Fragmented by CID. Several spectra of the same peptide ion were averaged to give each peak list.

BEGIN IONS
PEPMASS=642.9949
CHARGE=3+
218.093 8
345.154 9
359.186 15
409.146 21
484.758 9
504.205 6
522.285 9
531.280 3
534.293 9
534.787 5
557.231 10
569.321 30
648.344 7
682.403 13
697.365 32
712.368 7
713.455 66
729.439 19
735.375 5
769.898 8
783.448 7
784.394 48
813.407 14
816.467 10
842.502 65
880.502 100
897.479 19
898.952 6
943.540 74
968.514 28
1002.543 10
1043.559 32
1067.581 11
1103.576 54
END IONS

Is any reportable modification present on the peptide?
No modification to report.

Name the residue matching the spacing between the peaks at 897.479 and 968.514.
The residue matching the gap of 71.035 is alanine (A), residue mass 71.037.

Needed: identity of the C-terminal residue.
Arginine (R).

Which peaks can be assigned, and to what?
697.365	y7
784.394	y8 +S
897.479	y9 +L
968.514	y10 +A
484.758	y10++
1067.581	y11 +V
534.293	y11++
648.344	y13++ +DI
712.368	y14++ +Q
769.898	y15++ +D
813.407	y16++ +S
504.205	b5
534.787	y11++ isotope

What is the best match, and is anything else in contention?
{"MGLSDQDIVALSGGHTLGR": "99%"}

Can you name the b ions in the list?
b5.

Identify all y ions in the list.
y7, y8, y9, y10, y11, y13, y14, y15 and y16.

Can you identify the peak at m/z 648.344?
m/z 648.344 = y13++; the last 13 residues (DIVALSGGHTLGR), charge 2+.